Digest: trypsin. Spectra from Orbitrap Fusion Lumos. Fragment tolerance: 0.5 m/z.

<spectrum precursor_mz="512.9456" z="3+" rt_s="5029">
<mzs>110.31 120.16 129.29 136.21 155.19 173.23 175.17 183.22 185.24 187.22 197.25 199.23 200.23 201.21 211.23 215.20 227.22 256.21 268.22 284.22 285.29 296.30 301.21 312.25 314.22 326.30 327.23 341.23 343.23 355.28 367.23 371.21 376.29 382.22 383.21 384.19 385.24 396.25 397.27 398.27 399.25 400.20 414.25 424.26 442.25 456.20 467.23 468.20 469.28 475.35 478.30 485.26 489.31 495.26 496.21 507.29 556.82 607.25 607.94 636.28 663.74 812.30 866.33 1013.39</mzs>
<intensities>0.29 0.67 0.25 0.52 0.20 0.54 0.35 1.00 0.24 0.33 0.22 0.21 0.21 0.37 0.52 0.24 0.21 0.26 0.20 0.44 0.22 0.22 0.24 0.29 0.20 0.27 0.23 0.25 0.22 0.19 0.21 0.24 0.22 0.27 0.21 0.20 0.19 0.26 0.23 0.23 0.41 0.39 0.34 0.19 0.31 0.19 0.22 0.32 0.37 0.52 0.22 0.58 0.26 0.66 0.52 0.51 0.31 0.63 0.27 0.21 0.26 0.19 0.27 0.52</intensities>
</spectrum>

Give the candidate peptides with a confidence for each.
LPITVFDDFWKR [almost certain, 99%]

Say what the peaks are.
175.17 [y1] | 489.31 [y3] | 636.28 [y4] | 376.29 [y5^2] | 866.33 [y6] | 1013.39 [y7] | 556.82 [y8^2] | 607.25 [y9^2] | 663.74 [y10^2] | 475.35 [y11^3] | 211.23 [b2] | 442.25 [b8-18^2] | 183.22 [a2] | 296.30 [a3] | 120.16 [Imm-F]

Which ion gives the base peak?
What appears at m/z 183.22 is a2, namely the first 2 residues (LP), charge 1+, minus CO.

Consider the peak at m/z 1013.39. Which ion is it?
That peak, m/z 1013.39, is y7: the last 7 residues (FDDFWKR), charge 1+.

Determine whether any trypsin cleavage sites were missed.
1, after K11.

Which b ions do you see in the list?
b2.